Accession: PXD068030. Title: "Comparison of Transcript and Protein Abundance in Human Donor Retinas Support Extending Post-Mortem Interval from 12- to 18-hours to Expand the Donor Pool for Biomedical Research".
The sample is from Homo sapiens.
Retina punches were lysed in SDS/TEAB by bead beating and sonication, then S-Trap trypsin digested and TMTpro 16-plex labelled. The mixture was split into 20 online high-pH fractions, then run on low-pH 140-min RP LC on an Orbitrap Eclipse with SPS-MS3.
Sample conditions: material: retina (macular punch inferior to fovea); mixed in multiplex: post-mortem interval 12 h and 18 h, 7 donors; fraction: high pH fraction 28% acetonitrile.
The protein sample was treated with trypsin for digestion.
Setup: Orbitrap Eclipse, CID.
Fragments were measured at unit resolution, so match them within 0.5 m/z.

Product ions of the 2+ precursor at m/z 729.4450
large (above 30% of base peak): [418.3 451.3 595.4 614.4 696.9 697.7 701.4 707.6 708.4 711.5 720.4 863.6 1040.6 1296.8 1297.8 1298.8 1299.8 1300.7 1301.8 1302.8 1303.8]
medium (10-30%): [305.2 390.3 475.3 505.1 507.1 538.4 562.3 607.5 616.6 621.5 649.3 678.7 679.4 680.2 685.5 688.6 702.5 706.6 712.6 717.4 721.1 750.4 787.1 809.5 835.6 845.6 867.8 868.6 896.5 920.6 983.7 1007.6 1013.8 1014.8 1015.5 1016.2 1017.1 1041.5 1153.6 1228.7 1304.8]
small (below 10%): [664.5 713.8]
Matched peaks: 1040.6 = y8, 595.4 = y3, 451.3 = y1, 863.6 = b6, 418.3 = b1, 720.4 = precursor-H2O 2+, 708.4 = y4, 920.6 = b7, 1007.6 = b8, 538.4 = y2, 809.5 = y5, 649.3 = b4, 896.5 = y6, 983.7 = y7, 750.4 = b5, 1041.5 = y8 isotope, 390.3 = a1, 845.6 = b6-H2O, 562.3 = b3, 475.3 = b2
Potential peptides:
* [TMTpro]-LGSSTLGSK[TMTpro]	0.99
Elemental formula: C51[13C]14H114N12[15N]4O20 | Theoretical neutral mass: 1456.8746 Da | Error: +0.6 ppm | Intensity explained: 31% | Backbone bonds with an ion: 8 of 8 | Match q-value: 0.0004 | Protein match: CLIP-associating protein 1 (CLASP1, Q7Z460) | Species: Homo sapiens | Precursor neutral mass: 1456.875 Da | Order not fixed by the main ion series: none